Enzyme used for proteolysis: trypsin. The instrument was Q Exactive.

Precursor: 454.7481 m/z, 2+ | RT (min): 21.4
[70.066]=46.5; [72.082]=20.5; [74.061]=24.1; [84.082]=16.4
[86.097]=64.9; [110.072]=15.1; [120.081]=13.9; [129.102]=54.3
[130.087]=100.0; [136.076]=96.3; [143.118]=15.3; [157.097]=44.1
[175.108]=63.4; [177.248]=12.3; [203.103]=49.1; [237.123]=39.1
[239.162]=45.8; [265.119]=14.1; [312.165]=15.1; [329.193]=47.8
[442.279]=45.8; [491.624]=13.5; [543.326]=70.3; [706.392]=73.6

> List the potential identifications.
1. TTYTIGPR (0.99)

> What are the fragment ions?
{"70.066": "Imm-P", "74.061": "a1", "86.097": "Imm-L/I", "136.076": "Imm-Y", "175.108": "a2", "203.103": "b2", "237.123": "TY-CO internal", "265.119": "TY internal", "312.165": "y3-NH3", "329.193": "y3", "442.279": "y4", "543.326": "y5", "706.392": "y6"}